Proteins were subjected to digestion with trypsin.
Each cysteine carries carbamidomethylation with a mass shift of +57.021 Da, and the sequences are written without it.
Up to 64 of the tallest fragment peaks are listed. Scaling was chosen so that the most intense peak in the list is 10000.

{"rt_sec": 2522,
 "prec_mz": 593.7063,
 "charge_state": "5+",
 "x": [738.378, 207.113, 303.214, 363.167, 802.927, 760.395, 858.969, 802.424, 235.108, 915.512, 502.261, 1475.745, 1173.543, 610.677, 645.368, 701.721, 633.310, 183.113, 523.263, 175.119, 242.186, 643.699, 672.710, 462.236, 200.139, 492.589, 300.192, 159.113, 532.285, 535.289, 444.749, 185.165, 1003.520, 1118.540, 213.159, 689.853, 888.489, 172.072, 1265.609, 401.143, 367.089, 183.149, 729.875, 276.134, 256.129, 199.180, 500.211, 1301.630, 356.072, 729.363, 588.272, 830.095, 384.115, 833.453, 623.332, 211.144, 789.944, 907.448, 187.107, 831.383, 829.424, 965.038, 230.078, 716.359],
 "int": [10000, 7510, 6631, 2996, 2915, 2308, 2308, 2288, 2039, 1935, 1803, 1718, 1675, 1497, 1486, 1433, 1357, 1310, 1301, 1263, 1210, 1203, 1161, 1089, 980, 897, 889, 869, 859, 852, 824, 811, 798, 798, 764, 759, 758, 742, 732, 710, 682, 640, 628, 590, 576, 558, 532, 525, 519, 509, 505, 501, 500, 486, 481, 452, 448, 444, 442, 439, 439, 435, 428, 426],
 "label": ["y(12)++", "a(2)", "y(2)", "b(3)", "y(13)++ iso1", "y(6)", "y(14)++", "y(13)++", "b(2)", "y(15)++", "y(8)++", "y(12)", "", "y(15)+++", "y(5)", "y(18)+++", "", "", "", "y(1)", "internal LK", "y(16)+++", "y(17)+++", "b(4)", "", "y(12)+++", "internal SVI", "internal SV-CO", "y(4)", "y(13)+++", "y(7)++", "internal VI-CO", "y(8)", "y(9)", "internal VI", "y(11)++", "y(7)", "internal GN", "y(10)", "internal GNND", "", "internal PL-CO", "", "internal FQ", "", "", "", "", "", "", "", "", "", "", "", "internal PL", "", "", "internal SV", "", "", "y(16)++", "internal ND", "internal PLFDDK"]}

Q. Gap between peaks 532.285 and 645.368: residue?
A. A residue mass of 113.084, that of leucine or isoleucine (L/I), matches the observed gap of 113.083.

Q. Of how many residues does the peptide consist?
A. It has 26 residues.

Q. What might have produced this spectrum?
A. SFQVGNNDSSVILKPLFDDKDINDKR - high

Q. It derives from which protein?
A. U3 small nucleolar RNA-associated protein 8 (UTP8, P53276), residues 415 to 440.